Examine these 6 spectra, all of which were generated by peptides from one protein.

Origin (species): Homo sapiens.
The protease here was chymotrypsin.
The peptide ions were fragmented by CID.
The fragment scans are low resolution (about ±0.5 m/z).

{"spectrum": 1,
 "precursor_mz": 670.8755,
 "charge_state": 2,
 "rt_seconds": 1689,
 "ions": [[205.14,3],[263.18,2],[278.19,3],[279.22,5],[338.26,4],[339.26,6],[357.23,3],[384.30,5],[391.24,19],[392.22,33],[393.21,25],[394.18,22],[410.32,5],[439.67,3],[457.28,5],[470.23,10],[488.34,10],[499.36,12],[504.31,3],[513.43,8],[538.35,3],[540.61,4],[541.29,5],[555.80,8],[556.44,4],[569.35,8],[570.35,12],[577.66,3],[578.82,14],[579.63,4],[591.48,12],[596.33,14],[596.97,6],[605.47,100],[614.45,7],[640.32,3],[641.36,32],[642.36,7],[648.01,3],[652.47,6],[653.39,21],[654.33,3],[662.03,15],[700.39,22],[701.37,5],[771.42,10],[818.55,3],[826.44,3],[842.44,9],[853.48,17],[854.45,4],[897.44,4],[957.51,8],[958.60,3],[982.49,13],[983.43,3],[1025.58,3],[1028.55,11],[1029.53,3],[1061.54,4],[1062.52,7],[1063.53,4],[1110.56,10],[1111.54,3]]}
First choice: LAKADAAPDEKVL [99%]
Annotation: b4 384.30; y4-18 or y9-18^2 470.23; y4 488.34; b5 499.36; b6 570.35; y11^2 578.82; b12^2 or y12-18^2 605.47; y12^2 614.45; b7 641.36; b7 iso1 642.36; precursor-18^2 662.03; y6 700.39; y6 iso1 701.37; y7 771.42; y8 842.44; b9 853.48; b9 iso1 854.45; y9 957.51; y9 iso1 958.60; b10 982.49; b10 iso1 983.43; y10 1028.55; y10 iso1 1029.53; b11 1110.56; b11 iso1 1111.54

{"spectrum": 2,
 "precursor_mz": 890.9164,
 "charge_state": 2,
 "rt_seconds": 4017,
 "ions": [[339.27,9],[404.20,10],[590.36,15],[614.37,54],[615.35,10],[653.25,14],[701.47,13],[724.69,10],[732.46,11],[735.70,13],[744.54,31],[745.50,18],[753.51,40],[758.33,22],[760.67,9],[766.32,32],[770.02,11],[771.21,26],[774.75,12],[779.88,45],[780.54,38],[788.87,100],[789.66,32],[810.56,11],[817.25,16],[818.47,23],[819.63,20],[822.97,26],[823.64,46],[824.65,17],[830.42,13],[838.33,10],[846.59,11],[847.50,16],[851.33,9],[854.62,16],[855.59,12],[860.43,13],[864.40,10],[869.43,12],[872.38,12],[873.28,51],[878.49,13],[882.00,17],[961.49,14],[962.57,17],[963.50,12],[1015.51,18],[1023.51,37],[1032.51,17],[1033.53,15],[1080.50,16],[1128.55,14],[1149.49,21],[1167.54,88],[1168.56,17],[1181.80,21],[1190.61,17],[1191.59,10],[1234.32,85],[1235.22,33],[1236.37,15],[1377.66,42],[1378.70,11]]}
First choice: GAHSDGQLQEGSPIQAW [99%]
Annotation: y3 404.20; y5 614.37; y5 iso1 615.35; b7 653.25; y6 701.47; b15^2 753.51; y7 758.33; b8 766.32; b16^2 788.87; y8-18 869.43; precursor-18^2 882.00; y9 1015.51; b10 1023.51; b11 1080.50; y10 1128.55; b12-18 1149.49; b12 1167.54; b12 iso1 1168.56; b14 1377.66; b14 iso1 1378.70

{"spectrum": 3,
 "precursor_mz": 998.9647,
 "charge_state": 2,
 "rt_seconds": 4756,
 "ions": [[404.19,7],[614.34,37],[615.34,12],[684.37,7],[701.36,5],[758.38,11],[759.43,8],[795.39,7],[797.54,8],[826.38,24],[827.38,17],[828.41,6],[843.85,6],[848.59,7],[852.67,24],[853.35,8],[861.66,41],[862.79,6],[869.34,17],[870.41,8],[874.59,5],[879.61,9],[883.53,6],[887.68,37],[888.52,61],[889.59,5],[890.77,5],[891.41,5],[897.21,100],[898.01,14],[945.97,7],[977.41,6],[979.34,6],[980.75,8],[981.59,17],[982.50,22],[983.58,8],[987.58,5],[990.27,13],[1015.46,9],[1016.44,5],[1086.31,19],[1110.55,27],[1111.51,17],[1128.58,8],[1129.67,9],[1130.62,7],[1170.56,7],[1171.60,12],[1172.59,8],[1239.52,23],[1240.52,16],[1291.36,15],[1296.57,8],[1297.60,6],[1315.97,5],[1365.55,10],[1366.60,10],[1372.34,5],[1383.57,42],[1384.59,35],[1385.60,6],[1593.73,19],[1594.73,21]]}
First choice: LCGAHSDGQLQEGSPIQAW [99%]
Annotation: y3 404.19; y5 614.34; y5 iso1 615.34; y6 701.36; y7 758.38; b17^2 861.66; b9 869.34; b18^2 897.21; b10 982.50; b10 iso1 983.58; precursor-18^2 990.27; y9 1015.46; y9 iso1 1016.44; b11 1110.55; y10 1128.58; b12 1239.52; b12 iso1 1240.52; b13 1296.57; b13 iso1 1297.60; b14-18 1365.55; b14-17 1366.60; b14 1383.57; b14 iso1 1384.59; b16 1593.73; b16 iso1 1594.73

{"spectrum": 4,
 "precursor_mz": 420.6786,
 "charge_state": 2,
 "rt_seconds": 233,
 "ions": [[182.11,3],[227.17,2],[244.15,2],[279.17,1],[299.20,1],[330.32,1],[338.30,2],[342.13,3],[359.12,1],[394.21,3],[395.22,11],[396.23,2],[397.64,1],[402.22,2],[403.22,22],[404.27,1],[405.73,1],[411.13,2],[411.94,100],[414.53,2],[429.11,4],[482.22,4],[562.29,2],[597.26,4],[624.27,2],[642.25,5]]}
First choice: QDDSGRY [99%]
Annotation: y1 182.11; y2 338.30; b3-17 342.13; y3 395.22; y3 iso1 396.23; precursor-18^2 411.94; b4-17 429.11; y4 482.22; y5 597.26; b6-17 642.25

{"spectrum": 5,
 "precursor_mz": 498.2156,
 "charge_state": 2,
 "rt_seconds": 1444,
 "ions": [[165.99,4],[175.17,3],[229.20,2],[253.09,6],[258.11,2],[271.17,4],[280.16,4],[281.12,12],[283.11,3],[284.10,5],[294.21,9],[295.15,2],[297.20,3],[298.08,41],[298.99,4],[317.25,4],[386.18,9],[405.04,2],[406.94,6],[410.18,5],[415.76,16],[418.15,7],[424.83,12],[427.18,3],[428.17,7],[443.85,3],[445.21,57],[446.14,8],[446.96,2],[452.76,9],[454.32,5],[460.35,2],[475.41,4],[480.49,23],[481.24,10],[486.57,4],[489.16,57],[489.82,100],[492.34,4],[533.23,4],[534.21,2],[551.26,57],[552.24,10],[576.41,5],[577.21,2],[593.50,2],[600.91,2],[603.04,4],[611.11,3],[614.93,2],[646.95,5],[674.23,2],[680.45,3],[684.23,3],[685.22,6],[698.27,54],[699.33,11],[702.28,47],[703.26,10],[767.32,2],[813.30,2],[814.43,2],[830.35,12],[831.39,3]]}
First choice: C(+57.02)HFPC(+57.02)KF [99%]
Annotation: y1 165.99; b2-18 280.16; y2 294.21; b2 298.08; b6^2 415.76; y6^2 418.15; b3-18 427.18; b3 445.21; b3 iso1 446.14; y3 454.32; precursor-18^2 489.16; y4-18 533.23; y4 551.26; y4 iso1 552.24; a5 674.23; b5-18 684.23; y5 698.27; y5 iso1 699.33; b5 702.28; b5 iso1 703.26; b6-17 813.30; b6 830.35; b6 iso1 831.39

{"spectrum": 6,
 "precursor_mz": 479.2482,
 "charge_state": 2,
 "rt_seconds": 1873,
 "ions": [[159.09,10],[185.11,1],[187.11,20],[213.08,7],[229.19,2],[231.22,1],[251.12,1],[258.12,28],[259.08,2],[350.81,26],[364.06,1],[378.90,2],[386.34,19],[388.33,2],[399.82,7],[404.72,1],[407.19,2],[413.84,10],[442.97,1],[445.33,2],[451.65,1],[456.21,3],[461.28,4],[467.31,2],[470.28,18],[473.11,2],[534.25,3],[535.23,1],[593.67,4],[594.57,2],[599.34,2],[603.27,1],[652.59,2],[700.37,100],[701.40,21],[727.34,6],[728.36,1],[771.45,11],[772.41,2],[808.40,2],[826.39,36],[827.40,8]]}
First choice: DAAPDEKVL [99%]
Annotation: a2 159.09; b2 187.11; y2-18 213.08; y2 231.22; b3 258.12; y6^2 350.81; y7^2 386.34; b8^2 413.84; y6 700.37; y6 iso1 701.40; b7 727.34; b7 iso1 728.36; y7 771.45; y7 iso1 772.41; b8 826.39; b8 iso1 827.40

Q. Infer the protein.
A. Polymeric immunoglobulin receptor (PIGR, P01833).

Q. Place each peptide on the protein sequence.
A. QDDSGRY (102-108), LCGAHSDGQLQEGSPIQAW (324-342), GAHSDGQLQEGSPIQAW (326-342), CHFPCKF (482-488), LAKADAAPDEKVL (575-587), DAAPDEKVL (579-587).

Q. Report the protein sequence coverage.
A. 6% of the sequence (46 out of 764 residues).